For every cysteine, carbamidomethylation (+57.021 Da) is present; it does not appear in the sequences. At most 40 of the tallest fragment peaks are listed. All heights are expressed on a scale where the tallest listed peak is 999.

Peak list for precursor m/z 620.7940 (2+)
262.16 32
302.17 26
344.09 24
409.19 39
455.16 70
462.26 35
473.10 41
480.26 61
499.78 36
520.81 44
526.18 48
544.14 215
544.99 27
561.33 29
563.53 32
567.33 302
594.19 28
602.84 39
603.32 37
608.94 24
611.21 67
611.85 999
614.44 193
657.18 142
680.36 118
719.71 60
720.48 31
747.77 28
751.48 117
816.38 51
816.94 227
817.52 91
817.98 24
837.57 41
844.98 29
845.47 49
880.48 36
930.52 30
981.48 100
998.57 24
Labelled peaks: y2+ 262.16, b3-NH3+ 344.09, y3+ 409.19, b4-NH3+ 473.10, y4+ 480.26, b5-NH3+ 544.14, b5-NH3+ M+1 544.99, b5+ 561.33, y5+ 567.33, p-H2O++ 611.85, b6-NH3+ 657.18, y6+ 680.36, y7+ 751.48, y8+ 880.48, y9+ 981.48
First choice: QMTEALSAFDK - 0.99
Modifications: none
Elemental formula: C53H85N13O19S
Error: -5.7 ppm
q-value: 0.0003
Protein: UDP-N-acetylglucosamine--peptide N-acetylglucosaminyltransferase SPINDLY (AB1Y20_001486, A0AB34K8I6)
Residues: 415-425
Species: Prymnesium parvum
Order taken from the database: Q1-M2, D10-K11

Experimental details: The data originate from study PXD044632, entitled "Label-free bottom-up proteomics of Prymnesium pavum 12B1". Taxon: Prymnesium parvum. Proteins were cut into peptides with trypsin. The peptide ions were fragmented by CID; the mass spectrometer was Orbitrap Fusion. Fragment m/z values are accurate only to about 0.5.